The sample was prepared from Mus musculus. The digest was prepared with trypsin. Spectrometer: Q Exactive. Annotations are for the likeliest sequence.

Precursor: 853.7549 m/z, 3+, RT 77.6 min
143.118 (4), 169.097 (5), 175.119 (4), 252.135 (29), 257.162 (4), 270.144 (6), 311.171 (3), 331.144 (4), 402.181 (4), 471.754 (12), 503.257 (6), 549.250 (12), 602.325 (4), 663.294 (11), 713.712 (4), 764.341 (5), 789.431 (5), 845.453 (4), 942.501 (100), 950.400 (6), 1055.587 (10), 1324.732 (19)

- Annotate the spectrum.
  175.119 is y1 | 503.257 is y4 | 252.135 is y4(2+) | 602.325 is y5 | 845.453 is y8 | 942.501 is y9 | 471.754 is y9(2+) | 1055.587 is y10 | 1324.732 is y13 | 331.144 is b2 | 402.181 is b3 | 549.250 is b4 | 663.294 is b5 | 764.341 is b6 | 950.400 is b8 | 143.118 is a1 | 169.097 is PA internal | 270.144 is PAT internal

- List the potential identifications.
  (cam)-IC(cam)AFNTEGVGEPATIPGSVVAQER
ID confidence: 90%
Other candidates: none found

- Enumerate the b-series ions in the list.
  b2, b3, b4, b5, b6 and b8.